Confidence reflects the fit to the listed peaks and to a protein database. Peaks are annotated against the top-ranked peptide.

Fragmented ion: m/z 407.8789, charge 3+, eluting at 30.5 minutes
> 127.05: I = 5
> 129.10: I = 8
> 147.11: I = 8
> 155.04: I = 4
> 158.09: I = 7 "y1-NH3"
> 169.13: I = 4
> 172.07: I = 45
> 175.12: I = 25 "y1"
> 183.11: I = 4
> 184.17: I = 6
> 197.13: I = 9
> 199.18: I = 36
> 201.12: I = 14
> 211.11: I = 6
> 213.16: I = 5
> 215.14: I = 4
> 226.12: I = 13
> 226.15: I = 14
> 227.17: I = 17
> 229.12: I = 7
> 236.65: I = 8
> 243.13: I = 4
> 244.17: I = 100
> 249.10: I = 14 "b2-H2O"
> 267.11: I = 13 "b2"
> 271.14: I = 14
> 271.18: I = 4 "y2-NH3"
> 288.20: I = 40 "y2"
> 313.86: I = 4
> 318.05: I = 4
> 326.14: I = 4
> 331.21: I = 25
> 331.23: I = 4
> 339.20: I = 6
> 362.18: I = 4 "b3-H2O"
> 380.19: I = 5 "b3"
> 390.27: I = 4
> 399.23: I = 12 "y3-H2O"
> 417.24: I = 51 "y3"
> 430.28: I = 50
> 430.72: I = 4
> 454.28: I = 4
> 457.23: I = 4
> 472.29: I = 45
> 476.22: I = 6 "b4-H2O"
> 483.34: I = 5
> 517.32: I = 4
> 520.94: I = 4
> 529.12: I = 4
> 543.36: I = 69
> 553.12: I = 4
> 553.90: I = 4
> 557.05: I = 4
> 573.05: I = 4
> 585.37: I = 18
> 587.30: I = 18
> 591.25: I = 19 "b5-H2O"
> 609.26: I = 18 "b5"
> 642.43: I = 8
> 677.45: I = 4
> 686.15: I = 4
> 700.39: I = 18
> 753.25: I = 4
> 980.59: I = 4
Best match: EHLNDPVEIR - 0.99
Chemical formula: C52H84N16O18
Theoretical neutral mass: 1220.6149 Da
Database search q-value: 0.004
From protein: ATP-dependent RNA helicase DeaD (deaD, A0A2K8UFI2)
Location: 309-318
Species: Candidatus Thiodictyon
Observed mass: 1220.615 Da
Stretches of unproven order: E1-H2, N4-D5, P6-V7

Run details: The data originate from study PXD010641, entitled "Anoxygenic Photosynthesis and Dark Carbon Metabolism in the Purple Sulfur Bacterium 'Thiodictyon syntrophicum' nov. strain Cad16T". The biological source of the sample is Candidatus Thiodictyon syntrophicum str. Cad16. Cell pellets lysed in sodium deoxycholate, sonicated, digested with iST kit; nanoLC C18 column, Q Exactive DDA, label-free quantification with MaxQuant. Recorded for this sample: strain: Cad16T; genome: GCA_002813775.1; material: cells from in situ dialysis bag culture; medium: autotrophic Pfennig's medium II; setting: Lake Cadagno chemocline, in situ. The proteins underwent trypsin digestion. Peptides were fragmented with HCD and the spectra were recorded on Q Exactive.